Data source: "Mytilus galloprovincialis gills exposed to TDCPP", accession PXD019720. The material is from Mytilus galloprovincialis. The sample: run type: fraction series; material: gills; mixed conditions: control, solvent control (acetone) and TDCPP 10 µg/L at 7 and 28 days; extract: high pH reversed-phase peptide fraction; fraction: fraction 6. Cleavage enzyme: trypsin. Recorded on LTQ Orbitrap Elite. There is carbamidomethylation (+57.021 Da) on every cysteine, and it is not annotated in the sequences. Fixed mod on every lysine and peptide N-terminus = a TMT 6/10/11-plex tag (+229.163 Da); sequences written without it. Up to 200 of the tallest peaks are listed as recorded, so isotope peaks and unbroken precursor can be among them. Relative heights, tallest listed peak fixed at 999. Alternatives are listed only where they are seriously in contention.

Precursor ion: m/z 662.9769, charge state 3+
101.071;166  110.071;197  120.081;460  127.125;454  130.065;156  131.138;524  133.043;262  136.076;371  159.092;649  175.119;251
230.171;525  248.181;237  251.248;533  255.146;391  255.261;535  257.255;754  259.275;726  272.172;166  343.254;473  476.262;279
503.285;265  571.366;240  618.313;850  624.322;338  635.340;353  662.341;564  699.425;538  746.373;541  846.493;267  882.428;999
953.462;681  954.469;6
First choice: ICDQCQAGYWGFPR
Probability: 99%
Molecular formula: C85[13C]4H128N23[15N]O24S2
Precursor error: +0.5 ppm
Share of listed intensity explained: 60%
Species: Mytilus galloprovincialis
Measured neutral mass: 1985.909 Da
Stretches of unproven order: C5-Q6, G8-W10, G11-F12
Assignments:
- y7, 882.428
- b3, 618.313
- y8, 953.462
- imm(W), 159.092
- b4, 746.373
- intact tag, 230.171
- tag reporter, 131.138
- b1, 343.254
- imm(F), 120.081
- tag reporter, 127.125
- y2-NH3, 255.146
- imm(Y), 136.076
- y4, 476.262
- b2, 503.285
- imm(C(cam)), 133.043
- y1, 175.119
- imm(Q), 101.071
- y2, 272.172
- y8 isotope, 954.469